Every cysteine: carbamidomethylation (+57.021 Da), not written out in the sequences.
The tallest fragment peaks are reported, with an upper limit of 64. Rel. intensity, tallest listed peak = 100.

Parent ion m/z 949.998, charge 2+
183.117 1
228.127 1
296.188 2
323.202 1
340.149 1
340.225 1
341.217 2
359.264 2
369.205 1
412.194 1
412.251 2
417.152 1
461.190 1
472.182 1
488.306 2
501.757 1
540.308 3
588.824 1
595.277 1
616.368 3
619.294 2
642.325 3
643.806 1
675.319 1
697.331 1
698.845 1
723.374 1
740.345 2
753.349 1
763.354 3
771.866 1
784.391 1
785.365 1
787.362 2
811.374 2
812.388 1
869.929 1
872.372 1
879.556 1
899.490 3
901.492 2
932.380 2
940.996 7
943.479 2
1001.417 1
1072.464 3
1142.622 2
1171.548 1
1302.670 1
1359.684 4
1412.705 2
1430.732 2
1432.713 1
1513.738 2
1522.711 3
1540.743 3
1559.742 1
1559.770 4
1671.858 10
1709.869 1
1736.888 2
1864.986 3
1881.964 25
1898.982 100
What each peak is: 359.264 (y3+ +VLK), 488.306 (y4+ +E), 616.368 (y5+ +Q), 899.490 (y7+ +PW), 1142.622 (y9+ +SR), 1302.670 (y10+ +C), 1359.684 (y11+ +G), 1430.732 (y12+ +A), 1671.858 (y14+ +LQ), 341.217 (b3+ +QVL), 540.308 (b5+ +QA), 642.325 (b11++), 1540.743 (b13+ +QE), 1412.705 (y12-H2O+), 323.202 (b3-H2O+), 740.345 (b7-NH3+), 697.331 (b12-H2O++), 1522.711 (b13-H2O+), 940.996 (precursor-H2O++), 1898.982 (precursor+), 412.194 (PWQ internal), 417.152 (QAGC internal), 461.190 (GCSR internal)
Best candidate: QVLQAGCSRPWQEVLK
Probability correct: 0.99
Molecular formula: C83H135N25O24S
Theoretical neutral mass: 1897.9833 Da
Intensity explained: 65%
Cleavages seen: 10 of 15

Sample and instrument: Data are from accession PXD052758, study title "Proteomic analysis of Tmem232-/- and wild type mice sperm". The origin of the sample is Mus musculus. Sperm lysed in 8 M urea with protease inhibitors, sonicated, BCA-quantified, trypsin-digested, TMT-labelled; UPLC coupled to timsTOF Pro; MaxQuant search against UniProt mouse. The sample: material: sperm from caudal epididymis; time: 8 weeks old; multiplexed genotypes: Tmem232 knockout and wild type. Digested with trypsin. The spectra were recorded on timsTOF Pro. Peaks come from MaxQuant's processed lists, in which most multiply charged fragments are given as 1+.